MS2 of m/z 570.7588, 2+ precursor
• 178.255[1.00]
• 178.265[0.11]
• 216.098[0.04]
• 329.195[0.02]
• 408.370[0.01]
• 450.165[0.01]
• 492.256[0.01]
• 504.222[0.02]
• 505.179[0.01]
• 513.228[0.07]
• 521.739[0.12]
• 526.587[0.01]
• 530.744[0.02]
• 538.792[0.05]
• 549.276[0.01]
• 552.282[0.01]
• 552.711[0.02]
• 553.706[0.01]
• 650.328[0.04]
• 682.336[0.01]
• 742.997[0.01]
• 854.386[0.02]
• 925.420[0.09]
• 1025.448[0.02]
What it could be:
1) SQAGM(ox)TGYGRP [0.99]
Calculated mass: 1139.5030 Da | Explained intensity: 19% | Protein: Transgelin (TAGLN, Q01995) | Location: 186-196 | Observed mass: 1139.503 Da | Residues the ladder does not order: S1-Q2, G4-M5, G9-R10
Fragment annotation: b2 (216.098), y3 (329.195), y4 (492.256), b10-H2O^2 (504.222), b10^2 (513.228), y5 (549.276), y6 (650.328), y8 (854.386), y9 (925.420), b10 (1025.448)

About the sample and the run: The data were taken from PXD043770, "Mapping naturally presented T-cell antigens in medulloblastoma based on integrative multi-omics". The sample was taken from Homo sapiens. Sample conditions: material: brain tumor tissue; clinical group: medulloblastoma; extract: HLA class I immunoprecipitation (W6/32). Protease treatment was omitted before the peptides were measured. Fragmentation was carried out by CID, with Orbitrap Fusion Lumos as the instrument.